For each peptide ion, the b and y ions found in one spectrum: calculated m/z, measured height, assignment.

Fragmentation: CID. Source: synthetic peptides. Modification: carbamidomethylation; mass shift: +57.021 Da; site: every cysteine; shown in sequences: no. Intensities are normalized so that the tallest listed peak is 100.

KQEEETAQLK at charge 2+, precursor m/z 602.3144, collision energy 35
257.161|8.3 <b2>
260.197|14.6 <y2>
373.172|5.2 <b6++>
386.203|5.2 <b3>
388.255|6.2 <y3>
408.690|7.3 <b7++>
409.716|2.1 <y7++>
459.293|14.6 <y4>
472.720|6.2 <b8++>
474.238|2.1 <y8++>
515.246|13.5 <b4>
529.262|66.7 <b9++>
538.267|29.2 <y9++>
560.340|32.3 <y5>
644.289|11.5 <b5>
689.383|26.0 <y6>
745.336|8.3 <b6>
816.373|12.5 <b7>
818.425|39.6 <y7>
944.432|26.0 <b8>
947.468|84.4 <y8>
1057.516|64.6 <b9>
1075.527|100.0 <y9>

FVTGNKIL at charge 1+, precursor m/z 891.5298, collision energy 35
373.281|2.0 <y3>
519.256|6.0 <b5>
544.345|3.0 <y5>
645.393|14.0 <y6>
647.351|23.0 <b6>
744.461|2.0 <y7>
760.435|100.0 <b7>

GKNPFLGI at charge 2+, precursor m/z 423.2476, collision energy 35
132.102|9.0 <y1>
186.124|42.0 <b2>
189.123|55.0 <y2>
300.167|20.0 <b3>
302.207|24.0 <y3>
357.700|9.0 <b7++>
394.737|4.0 <y7++>
397.219|3.0 <b4>
449.276|8.0 <y4>
544.288|33.0 <b5>
546.329|42.0 <y5>
657.372|100.0 <b6>
660.372|61.0 <y6>
714.393|35.0 <b7>

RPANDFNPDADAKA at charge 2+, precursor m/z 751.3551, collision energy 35
218.150|2.0 <y2>
254.161|7.0 <b2>
289.187|21.0 <y3>
325.198|2.0 <b3>
401.190|2.0 <y8++>
404.214|6.0 <y4>
439.241|3.0 <b4>
456.720|3.0 <b8++>
475.251|24.0 <y5>
514.233|6.0 <b9++>
532.238|2.0 <y10++>
549.752|7.0 <b10++>
554.268|43.0 <b5>
589.260|2.0 <y11++>
590.278|3.0 <y6>
607.265|30.0 <b11++>
624.778|4.0 <y12++>
642.784|22.0 <b12++>
673.305|4.0 <y13++>
687.331|29.0 <y7>
701.337|19.0 <b6>
706.831|16.0 <b13++>
801.374|6.0 <y8>
815.379|77.0 <b7>
912.432|3.0 <b8>
948.442|36.0 <y9>
1027.459|68.0 <b9>
1063.469|2.0 <y10>
1098.496|28.0 <b10>
1177.512|1.0 <y11>
1213.523|96.0 <b11>
1248.549|9.0 <y12>
1284.560|100.0 <b12>
1345.602|5.0 <y13>

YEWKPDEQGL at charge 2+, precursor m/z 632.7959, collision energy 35
189.123|4.0 <y2>
293.113|55.0 <b2>
317.182|5.0 <y3>
410.187|1.0 <b6++>
446.225|2.0 <y4>
474.709|2.0 <b7++>
479.193|33.0 <b3>
486.743|7.0 <y8++>
538.738|21.0 <b8++>
551.264|1.0 <y9++>
561.251|1.0 <y5>
567.249|19.0 <b9++>
607.287|19.0 <b4>
658.304|63.0 <y6>
786.399|39.0 <y7>
819.367|10.0 <b6>
948.410|19.0 <b7>
972.479|100.0 <y8>
1076.468|23.0 <b8>
1101.521|3.0 <y9>
1133.490|4.0 <b9>

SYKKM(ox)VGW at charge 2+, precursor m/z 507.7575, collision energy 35
205.097|36.4 <y1>
251.103|18.2 <b2>
262.119|27.3 <y2>
318.662|9.1 <y5++>
361.187|36.4 <y3>
377.202|18.2 <b6++>
379.198|9.1 <b3>
382.710|72.7 <y6++>
405.713|72.7 <b7++>
464.241|63.6 <y7++>
636.317|100.0 <y5>
654.328|36.4 <b5>
753.396|36.4 <b6>
764.412|72.7 <y6>
810.418|36.4 <b7>

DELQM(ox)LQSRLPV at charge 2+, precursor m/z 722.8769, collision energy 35
215.139|18.0 <y2>
328.223|5.0 <y3>
484.324|5.0 <y4>
486.219|1.0 <b4>
544.300|3.0 <y9++>
559.269|42.0 <b9++>
571.356|10.0 <y5>
600.842|3.0 <y10++>
615.811|16.0 <b10++>
633.255|2.0 <b5>
664.337|11.0 <b11++>
665.363|8.0 <y11++>
699.415|5.0 <y6>
746.339|3.0 <b6>
812.499|2.0 <y7>
874.398|6.0 <b7>
959.534|3.0 <y8>
961.430|4.0 <b8>
1087.593|1.0 <y9>
1117.531|13.0 <b9>
1230.615|100.0 <b10>

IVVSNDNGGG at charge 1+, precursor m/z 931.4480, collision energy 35
304.125|5.0 <y4>
312.228|2.0 <b3>
419.152|4.0 <y5>
513.303|7.0 <b5>
533.195|15.0 <y6>
620.227|95.0 <y7>
628.330|22.0 <b6>
719.295|100.0 <y8>
742.373|32.0 <b7>
799.394|26.0 <b8>
818.364|8.0 <y9>
856.416|24.0 <b9>

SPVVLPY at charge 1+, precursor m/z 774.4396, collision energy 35
279.134|6.0 <y2>
284.160|6.0 <b3>
383.229|18.0 <b4>
392.218|9.0 <y3>
491.286|2.0 <y4>
496.313|100.0 <b5>
593.366|7.0 <b6>